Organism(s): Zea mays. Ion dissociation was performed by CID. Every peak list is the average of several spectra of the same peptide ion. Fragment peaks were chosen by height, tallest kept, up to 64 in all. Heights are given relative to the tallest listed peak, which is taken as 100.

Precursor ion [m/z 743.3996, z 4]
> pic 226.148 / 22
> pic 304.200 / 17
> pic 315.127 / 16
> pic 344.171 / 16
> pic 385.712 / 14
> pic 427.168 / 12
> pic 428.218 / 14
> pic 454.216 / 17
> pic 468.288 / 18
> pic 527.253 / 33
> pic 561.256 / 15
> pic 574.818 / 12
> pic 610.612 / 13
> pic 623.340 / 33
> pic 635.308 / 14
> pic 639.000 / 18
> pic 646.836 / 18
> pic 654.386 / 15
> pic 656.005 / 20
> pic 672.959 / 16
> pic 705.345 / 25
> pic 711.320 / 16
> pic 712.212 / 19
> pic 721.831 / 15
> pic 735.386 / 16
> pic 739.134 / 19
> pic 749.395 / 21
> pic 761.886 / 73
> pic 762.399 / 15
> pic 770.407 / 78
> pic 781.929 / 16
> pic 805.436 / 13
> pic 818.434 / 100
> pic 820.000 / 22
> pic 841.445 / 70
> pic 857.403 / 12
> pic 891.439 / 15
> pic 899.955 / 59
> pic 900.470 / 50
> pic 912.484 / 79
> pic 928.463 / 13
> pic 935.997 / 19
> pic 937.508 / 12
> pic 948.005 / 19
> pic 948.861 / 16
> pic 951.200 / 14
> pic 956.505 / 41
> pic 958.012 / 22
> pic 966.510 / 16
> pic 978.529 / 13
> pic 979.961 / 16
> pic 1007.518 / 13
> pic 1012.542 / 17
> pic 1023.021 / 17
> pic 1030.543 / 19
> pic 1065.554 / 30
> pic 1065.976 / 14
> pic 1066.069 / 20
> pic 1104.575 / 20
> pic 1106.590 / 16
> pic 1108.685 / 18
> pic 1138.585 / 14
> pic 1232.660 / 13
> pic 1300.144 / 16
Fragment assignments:
- 623.340: y5
- 770.407: y6 +F
- 385.712: y6^2
- 841.445: y7 +A
- 912.484: y8 +A
- 1007.518: y17^2
- 1106.590: y19^2 +PT
- 705.345: b12^2
- 761.886: b13^2 +L
- 818.434: b14^2 +L
- 899.955: b15^2 +Y
- 956.505: b16^2 +L
- 1065.554: b18^2 +FA
- 226.148: y2-H2O
- 891.439: b15-NH3^2
- 948.005: b16-NH3^2
- 739.134: precursor-NH3^4
- 344.171: int. TEL
- 527.253: int. FLEH
- 762.399: b13^2 M+1
- 900.470: b15^2 M+1
- 1066.069: b18^2 M+1
Sequence: KWTTELPTDSHLLLYLFAAFLEHPK, 90%
Mods: none | Chemical formula: C143H212N32O37 | Calculated mass: 2969.5691 Da | Backbone bonds with an ion: 11 of 24